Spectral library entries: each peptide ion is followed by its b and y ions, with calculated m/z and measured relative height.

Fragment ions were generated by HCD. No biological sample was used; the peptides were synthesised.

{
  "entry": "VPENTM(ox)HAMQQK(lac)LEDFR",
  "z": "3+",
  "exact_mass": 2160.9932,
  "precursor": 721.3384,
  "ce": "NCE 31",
  "msms": [[175.1190, 2617, "y1"], [197.1284, 1148, "b2"], [219.1108, 87, "y3^2"], [322.1874, 10000, "y2"], [326.1711, 334, "b3"], [340.1741, 319, "y5^2"], [413.1816, 1499, "b7^2"], [437.2143, 1180, "y3"], [440.2140, 549, "b4"], [448.7002, 1801, "b8^2"], [504.2614, 557, "y7^2"], [514.2204, 94, "b9^2"], [541.2617, 50, "b5"], [566.2569, 2031, "y4"], [578.2497, 460, "b10^2"], [642.2790, 477, "b11^2"], [669.3295, 331, "y10^2"], [679.3409, 3528, "y5"], [737.8590, 162, "y11^2"], [742.3370, 677, "b12^2"], [811.3767, 383, "y12^2"], [825.3560, 168, "b7"], [861.9005, 178, "y13^2"], [879.4570, 2311, "y6"], [896.3931, 257, "b8"], [918.9220, 696, "y14^2"], [983.4433, 815, "y15^2"], [1007.5156, 1733, "y7"], [1027.4336, 327, "b9"], [1031.9697, 1013, "y16^2"], [1135.5742, 1559, "y8"], [1266.6147, 1183, "y9"], [1283.5507, 263, "b11"], [1337.6519, 737, "y10"], [1474.7107, 320, "y11"], [1483.6669, 18, "b12"]]
}

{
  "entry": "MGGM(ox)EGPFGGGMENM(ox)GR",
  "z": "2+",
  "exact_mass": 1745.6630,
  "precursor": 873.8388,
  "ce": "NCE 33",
  "msms": [[175.1190, 1682, "y1"], [189.0692, 840, "b2"], [232.1404, 1942, "y2"], [246.0907, 4993, "b3"], [379.1758, 1030, "y3"], [393.1261, 3499, "b4"], [493.2188, 1881, "y4"], [522.1687, 1425, "b5"], [579.1901, 764, "b6"], [584.7473, 1115, "y11^2"], [613.2581, 919, "y12^2"], [622.2614, 2123, "y5"], [677.7794, 298, "y13^2"], [753.3018, 1097, "y6"], [810.3233, 2422, "y7"], [823.3113, 468, "b8"], [867.3447, 3594, "y8"], [924.3662, 10000, "y9"], [1071.4346, 2197, "y10"], [1168.4874, 7021, "y11"], [1225.5089, 6270, "y12"], [1354.5514, 1749, "y13"]]
}

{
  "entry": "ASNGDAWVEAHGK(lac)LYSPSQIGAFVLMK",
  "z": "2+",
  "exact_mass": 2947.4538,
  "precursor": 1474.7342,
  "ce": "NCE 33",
  "msms": [[147.1128, 2319, "y1"], [278.1533, 4133, "y2"], [391.2374, 4683, "y3"], [490.3058, 3398, "y4"], [637.3742, 2910, "y5"], [765.4327, 5581, "y7"], [1190.6602, 10000, "y11"], [1277.6923, 4277, "y12"], [1395.6288, 3723, "b13"], [1671.7761, 5371, "b15"]]
}

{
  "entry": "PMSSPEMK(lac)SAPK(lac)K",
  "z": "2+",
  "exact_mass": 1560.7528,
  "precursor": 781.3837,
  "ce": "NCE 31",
  "msms": [[147.1128, 1537, "y1"], [229.1005, 6089, "b2"], [316.1326, 1968, "b3"], [347.2289, 637, "y2"], [403.1646, 1001, "b4"], [444.2816, 10000, "y3"], [515.3188, 750, "y4"], [580.3050, 3083, "y9^2"], [602.3508, 3831, "y5"], [667.3370, 199, "y11^2"], [802.4669, 868, "y6"], [933.5074, 598, "y7"], [1062.5499, 129, "y8"], [1159.6028, 3784, "y9"], [1215.5385, 173, "b11"], [1246.6348, 774, "y10"], [1333.6667, 5928, "y11"], [1464.7073, 1327, "y12"]]
}

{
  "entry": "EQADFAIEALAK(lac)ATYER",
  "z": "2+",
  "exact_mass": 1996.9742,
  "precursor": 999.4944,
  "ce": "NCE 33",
  "msms": [[175.1190, 9814, "y1"], [258.1085, 2128, "b2"], [304.1616, 1417, "y2"], [467.2249, 1699, "y3"], [568.2725, 1011, "y4"], [639.3097, 2964, "y5"], [662.2780, 1390, "b6"], [839.4258, 2437, "y6"], [910.4629, 3506, "y7"], [1023.5469, 3608, "y8"], [1094.5841, 4551, "y9"], [1223.6266, 10000, "y10"], [1336.7107, 4346, "y11"], [1407.7478, 4934, "y12"], [1554.8163, 2076, "y13"], [1669.8431, 1387, "y14"], [1740.8802, 1287, "y15"]]
}

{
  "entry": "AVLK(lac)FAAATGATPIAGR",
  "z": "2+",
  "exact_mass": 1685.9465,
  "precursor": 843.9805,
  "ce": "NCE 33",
  "msms": [[171.1128, 1581, "b2"], [175.1190, 573, "y1"], [232.1404, 734, "y2"], [284.1969, 1274, "b3"], [303.1775, 851, "y3"], [416.2616, 134, "y4"], [473.2738, 67, "b9^2"], [484.3130, 1610, "b4"], [513.3143, 3032, "y5"], [614.3621, 1361, "y6"], [631.3813, 685, "b5"], [685.3992, 936, "y7"], [702.4185, 707, "b6"], [742.4206, 4348, "y8"], [773.4556, 522, "b7"], [843.4683, 6157, "y9"], [914.5054, 6401, "y10"], [945.5404, 84, "b9"], [985.5425, 7129, "y11"], [1056.5796, 8823, "y12"], [1203.6481, 10000, "y13"], [1403.7642, 1528, "y14"], [1516.8481, 445, "y15"]]
}

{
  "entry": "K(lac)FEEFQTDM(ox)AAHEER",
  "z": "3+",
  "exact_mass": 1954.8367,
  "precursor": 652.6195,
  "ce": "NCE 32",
  "msms": [[175.1190, 9194, "y1"], [285.6352, 421, "y4^2"], [304.1616, 7778, "y2"], [321.1537, 2155, "y5^2"], [348.1918, 7056, "b2"], [356.6723, 327, "y6^2"], [430.1900, 4033, "y7^2"], [433.2041, 4253, "y3"], [441.2056, 804, "b6^2"], [477.2344, 6914, "b3"], [487.7035, 427, "y8^2"], [491.7295, 783, "b7^2"], [538.2273, 4983, "y9^2"], [549.2429, 1411, "b8^2"], [570.2631, 10000, "y4"], [602.2566, 1523, "y10^2"], [606.2770, 2900, "b4"], [641.3002, 7266, "y5"], [675.7908, 6587, "y11^2"], [712.3373, 7358, "y6"], [740.3121, 3330, "y12^2"], [753.3454, 606, "b5"], [762.3272, 185, "b12^2"], [804.8334, 6240, "y13^2"], [826.8485, 406, "b13^2"], [859.3727, 1312, "y7"], [878.3676, 2096, "y14^2"], [881.4039, 1010, "b6"], [974.3996, 2734, "y8"], [1075.4473, 4646, "y9"], [1203.5059, 1761, "y10"], [1315.5511, 438, "b10"]]
}

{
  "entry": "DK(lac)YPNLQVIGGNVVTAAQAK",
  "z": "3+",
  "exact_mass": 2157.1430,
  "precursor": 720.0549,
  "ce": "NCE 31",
  "msms": [[147.1128, 2399, "y1"], [218.1499, 2185, "y2"], [316.1503, 10000, "b2"], [345.6583, 912, "b5^2"], [346.2085, 1887, "y3"], [402.2003, 5454, "b6^2"], [417.2456, 3120, "y4"], [451.2587, 743, "y9^2"], [466.2296, 3042, "b7^2"], [479.2137, 8774, "b3"], [488.2827, 3354, "y5"], [515.7639, 223, "b8^2"], [564.8222, 786, "y12^2"], [572.3058, 491, "b9^2"], [589.3304, 5444, "y6"], [688.3988, 8706, "y7"], [690.3093, 6821, "b5"], [787.4672, 2335, "y8"], [803.3934, 4399, "b6"], [840.4756, 100, "y17^2"], [871.4596, 294, "b16^2"], [901.5101, 548, "y9"], [931.4520, 2827, "b7"], [958.5316, 4468, "y10"], [1015.5531, 7188, "y11"], [1030.5204, 1311, "b8"], [1128.6372, 4492, "y12"], [1143.6045, 171, "b9"], [1371.6903, 187, "b12"]]
}

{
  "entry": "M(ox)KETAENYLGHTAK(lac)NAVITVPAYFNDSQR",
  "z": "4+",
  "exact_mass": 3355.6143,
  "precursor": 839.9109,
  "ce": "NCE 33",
  "msms": [[175.1190, 359, "y1"], [276.1376, 242, "b2"], [390.2096, 701, "y3"], [405.1802, 220, "b3"], [410.6789, 161, "b7^2"], [492.2106, 246, "b8^2"], [505.2365, 82, "y4"], [506.2279, 46, "b4"], [548.7526, 95, "b9^2"], [549.2542, 1530, "y9^2"], [554.9313, 152, "b14^3"], [577.2634, 93, "b10^2"], [577.2650, 93, "b5"], [592.9456, 489, "b15^3"], [598.7884, 155, "y10^2"], [616.6246, 1583, "b16^3"], [619.2794, 459, "y5"], [696.3167, 62, "b12^2"], [706.3076, 137, "b6"], [721.0247, 224, "b19^3"], [731.8352, 398, "b13^2"], [754.3818, 75, "y20^3"], [755.3884, 61, "y13^2"], [766.3478, 873, "y6"], [820.3505, 233, "b7"], [831.8932, 886, "b14^2"], [888.9147, 1849, "b15^2"], [924.4332, 3333, "b16^2"], [927.4595, 327, "y24^3"], [929.4112, 1025, "y7"], [973.9675, 1830, "b17^2"], [983.4139, 196, "b8"], [1000.4483, 683, "y8"], [1030.5095, 197, "b18^2"], [1061.5082, 83, "b28^3"], [1081.0333, 61, "b19^2"], [1096.4979, 154, "b9"], [1097.5011, 10000, "y9"], [1196.5695, 371, "y10"], [1290.5784, 86, "b11"], [1297.6172, 578, "y11"], [1410.7012, 207, "y12"], [1462.6631, 71, "b13"]]
}

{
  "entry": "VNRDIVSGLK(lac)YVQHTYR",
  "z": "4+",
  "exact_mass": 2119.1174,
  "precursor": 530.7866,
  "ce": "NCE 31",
  "msms": [[175.1190, 2483, "y1"], [214.1186, 1246, "b2"], [243.1270, 1437, "b4^2"], [288.6481, 87, "y4^2"], [338.1823, 712, "y2"], [392.7192, 504, "b7^2"], [439.2299, 927, "y3"], [475.2491, 2423, "y11^3"], [483.7432, 1168, "y7^2"], [485.2467, 3037, "b4"], [508.2719, 1648, "y12^3"], [576.2889, 3267, "y4"], [583.8013, 5298, "y8^2"], [584.3090, 3953, "y14^3"], [598.3307, 10000, "b5"], [640.3433, 1873, "y9^2"], [668.8541, 3320, "y10^2"], [697.3992, 1747, "b6"], [704.3475, 3550, "y5"], [712.3701, 5142, "y11^2"], [803.4158, 2795, "y6"], [841.4526, 1700, "b8"], [841.4547, 1700, "b14^2"], [954.5367, 495, "b9"], [966.4792, 3503, "y7"], [1166.5953, 78, "y8"], [1423.7328, 110, "y11"]]
}

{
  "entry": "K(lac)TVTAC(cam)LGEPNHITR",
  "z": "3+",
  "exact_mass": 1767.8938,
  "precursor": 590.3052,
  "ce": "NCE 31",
  "msms": [[175.1190, 10000, "y1"], [201.1234, 4172, "b3^2"], [276.1666, 1346, "y2"], [287.1658, 350, "b5^2"], [302.1711, 3137, "b2"], [320.6799, 213, "y5^2"], [369.2063, 2336, "y6^2"], [389.2507, 1770, "y3"], [433.7276, 853, "y7^2"], [462.2383, 1040, "y8^2"], [502.2871, 193, "b4"], [518.7803, 466, "y9^2"], [526.3096, 545, "y4"], [573.3243, 7773, "b5"], [733.3549, 243, "b6"], [737.4053, 5840, "y6"], [784.8961, 59, "y14^2"], [797.8983, 1063, "b14^2"], [866.4479, 948, "y7"], [923.4694, 3901, "y8"], [1036.5535, 762, "y9"]]
}